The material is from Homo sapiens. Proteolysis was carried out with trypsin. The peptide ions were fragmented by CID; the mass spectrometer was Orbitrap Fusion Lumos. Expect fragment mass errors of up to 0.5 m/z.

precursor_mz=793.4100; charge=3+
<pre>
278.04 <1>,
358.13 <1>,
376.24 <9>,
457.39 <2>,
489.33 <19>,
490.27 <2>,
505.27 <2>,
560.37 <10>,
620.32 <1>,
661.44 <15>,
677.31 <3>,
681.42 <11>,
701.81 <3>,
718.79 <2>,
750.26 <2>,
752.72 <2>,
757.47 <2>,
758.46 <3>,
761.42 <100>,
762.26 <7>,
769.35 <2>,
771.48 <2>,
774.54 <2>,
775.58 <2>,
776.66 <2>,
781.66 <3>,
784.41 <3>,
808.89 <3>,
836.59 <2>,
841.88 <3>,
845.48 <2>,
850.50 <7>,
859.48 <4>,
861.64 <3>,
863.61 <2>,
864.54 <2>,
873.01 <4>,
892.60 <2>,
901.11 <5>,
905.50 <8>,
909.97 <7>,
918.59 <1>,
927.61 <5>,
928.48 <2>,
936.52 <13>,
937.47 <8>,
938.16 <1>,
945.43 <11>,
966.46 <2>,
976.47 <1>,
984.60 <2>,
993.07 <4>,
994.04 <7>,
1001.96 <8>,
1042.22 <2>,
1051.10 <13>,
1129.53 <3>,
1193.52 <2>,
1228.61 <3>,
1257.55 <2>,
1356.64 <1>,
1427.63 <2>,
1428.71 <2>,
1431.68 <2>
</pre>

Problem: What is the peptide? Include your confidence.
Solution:
* NYNLEQTLDDHSSSITAIK(tmt) | 0.99

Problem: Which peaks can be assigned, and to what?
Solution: 376.24: y1 | 489.33: y2 | 490.27: y2+i | 560.37: y3 | 661.44: y4 | 701.81: y11^2 | 758.46: y12^2 | 808.89: y13^2 | 850.50: b15-H2O^2 | 859.48: b15^2 | 861.64: y6 | 873.01: y14^2 | 909.97: b16^2 | 936.52: b17-H2O^2 | 945.43: b17^2 | 976.47: b8 | 993.07: b18-H2O^2 | 994.04: y16^2 | 1001.96: b18^2 | 1051.10: y17^2